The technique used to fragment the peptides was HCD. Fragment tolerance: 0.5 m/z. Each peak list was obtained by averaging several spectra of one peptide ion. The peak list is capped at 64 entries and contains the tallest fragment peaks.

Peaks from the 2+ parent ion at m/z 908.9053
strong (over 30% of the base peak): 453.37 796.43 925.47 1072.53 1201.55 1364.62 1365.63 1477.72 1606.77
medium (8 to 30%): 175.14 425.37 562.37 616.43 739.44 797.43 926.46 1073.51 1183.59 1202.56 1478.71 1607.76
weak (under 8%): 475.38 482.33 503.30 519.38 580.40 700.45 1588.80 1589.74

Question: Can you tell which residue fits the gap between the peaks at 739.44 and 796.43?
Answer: A difference of 56.99 is observed; it matches glycine (G), residue mass 57.02.

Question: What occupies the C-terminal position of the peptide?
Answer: Arginine, i.e. R.

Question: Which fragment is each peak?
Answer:
y1 +R: 175.14
y3 +FC(+57.02): 482.33
y5 +C(+57.02)P: 739.44
y6 +G: 796.43
y7 +E: 925.47
y8 +F: 1072.53
y9 +E: 1201.55
y10 +Y: 1364.62
y11 +I: 1477.72
y12 +E: 1606.77
b4: 453.37
b5 +Y: 616.43
y4-NH3: 562.37
y9-H2O: 1183.59
y12-H2O: 1588.80
a4: 425.37
y6 isotope: 797.43
y7 isotope: 926.46
y8 isotope: 1073.51
y9 isotope: 1202.56
y10 isotope: 1365.63
y11 isotope: 1478.71
y12 isotope: 1607.76

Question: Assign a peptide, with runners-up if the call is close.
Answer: PIEIYEFEGC(+57.02)PFC(+57.02)R
Estimated confidence: 0.99

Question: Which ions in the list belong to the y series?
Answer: y1, y3, y5, y6, y7, y8, y9, y10, y11 and y12.

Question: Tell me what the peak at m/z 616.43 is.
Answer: The ion b5 gives the peak at m/z 616.43; it corresponds to the first 5 residues (PIEIY), charge 1+.

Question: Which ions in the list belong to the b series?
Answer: b4 and b5.